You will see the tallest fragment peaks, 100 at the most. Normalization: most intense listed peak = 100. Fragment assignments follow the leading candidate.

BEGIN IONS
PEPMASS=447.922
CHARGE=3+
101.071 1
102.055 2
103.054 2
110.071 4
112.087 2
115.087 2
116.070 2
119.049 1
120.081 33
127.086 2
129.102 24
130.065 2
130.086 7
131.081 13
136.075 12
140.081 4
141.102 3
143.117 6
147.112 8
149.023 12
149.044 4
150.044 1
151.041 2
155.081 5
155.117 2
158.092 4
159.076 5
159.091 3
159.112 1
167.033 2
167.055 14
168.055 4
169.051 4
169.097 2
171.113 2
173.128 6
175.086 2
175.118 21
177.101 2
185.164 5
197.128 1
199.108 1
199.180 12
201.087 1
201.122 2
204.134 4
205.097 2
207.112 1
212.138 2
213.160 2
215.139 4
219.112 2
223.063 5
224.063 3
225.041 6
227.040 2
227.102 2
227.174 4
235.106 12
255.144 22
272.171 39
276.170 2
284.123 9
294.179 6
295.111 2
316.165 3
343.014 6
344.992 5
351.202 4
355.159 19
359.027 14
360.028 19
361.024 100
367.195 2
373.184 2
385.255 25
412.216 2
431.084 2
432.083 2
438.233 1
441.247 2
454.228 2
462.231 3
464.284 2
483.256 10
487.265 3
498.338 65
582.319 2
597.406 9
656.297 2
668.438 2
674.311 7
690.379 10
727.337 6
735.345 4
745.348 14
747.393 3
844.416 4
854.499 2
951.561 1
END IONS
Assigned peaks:
imm(E): 102.055
imm(R-NH3): 112.087
imm(F): 120.081
y1-NH3: 158.092
y1: 175.118
a2: 235.106
y2-NH3: 255.144
y2: 272.171
internal PGE: 284.123
internal PGEA: 355.159
y3: 385.255
internal KPGE: 412.216
internal PGEAV: 454.228
y4: 498.338
y5: 597.406
b6-H2O: 656.297
y6: 668.438
b6: 674.311
b7-H2O: 727.337
b7: 745.348
b8: 844.416
y8: 854.499
y9: 951.561
Sequence: DFKPGEAVIIPR
How sure: 0.99
PTMs: none; Chemical formula: C62H100N16O17; Calculated mass: 1340.7452 Da; Matched intensity: 41%; Residues whose order the peaks leave open: D1-K3, G5-E6

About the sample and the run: The sample was sourced from Saccharomycopsis capsularis. Experimental condition: strain: Y-17639; genotype: wild type; material: cells; medium: YM agar; time: 24 days; condition: sporulation. Cleaved with trypsin. Mass spectrometer: Q Exactive. Peaks come from MaxQuant's processed lists, in which most multiply charged fragments are given as 1+.